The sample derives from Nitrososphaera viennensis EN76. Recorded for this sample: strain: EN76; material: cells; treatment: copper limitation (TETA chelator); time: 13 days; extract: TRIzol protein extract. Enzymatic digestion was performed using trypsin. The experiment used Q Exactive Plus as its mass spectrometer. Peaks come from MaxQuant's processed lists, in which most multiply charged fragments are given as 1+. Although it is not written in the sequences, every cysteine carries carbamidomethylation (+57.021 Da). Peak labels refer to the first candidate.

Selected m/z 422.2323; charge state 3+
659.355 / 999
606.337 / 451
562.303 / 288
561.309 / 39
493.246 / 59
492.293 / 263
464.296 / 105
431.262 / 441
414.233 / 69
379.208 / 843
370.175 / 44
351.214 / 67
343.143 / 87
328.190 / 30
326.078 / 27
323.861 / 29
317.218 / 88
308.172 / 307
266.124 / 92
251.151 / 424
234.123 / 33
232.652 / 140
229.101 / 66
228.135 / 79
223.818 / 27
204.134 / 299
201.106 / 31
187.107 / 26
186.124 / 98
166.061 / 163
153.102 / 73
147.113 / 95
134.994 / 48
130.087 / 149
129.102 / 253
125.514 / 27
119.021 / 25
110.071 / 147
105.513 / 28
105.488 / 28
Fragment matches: 110.071 is immonium H, 129.102 is y1-H2O, 130.087 is y1-NH3, 147.113 is y1, 186.124 is y2-H2O, 187.107 is y2-NH3, 201.106 is int(PM-CO), 204.134 is y2, 228.135 is int(IN), 229.101 is int(PM), 251.151 is b2, 266.124 is int(HGA), 308.172 is b3, 317.218 is y3, 343.143 is int(NPM), 351.214 is a4, 379.208 is b4, 414.233 is y4-NH3, 431.262 is y4, 464.296 is a5, 492.293 is b5, 562.303 is y5, 606.337 is b6, 659.355 is y6
Ranked matches: {"IHGAINPMNLGK": "99%"}
Mods: none
Molecular formula: C55H93N17O15S
Calculated monoisotopic mass: 1263.6758 Da
Matched intensity: 88%
Bonds covered: 10 of 11
Protein match: Putative CPISPR-associated protein Cas7 (cas7-1, A0A060HS64)
Organism: Nitrososphaera viennensis
Neutral mass: 1263.675 Da
Order taken from the database: I1-H2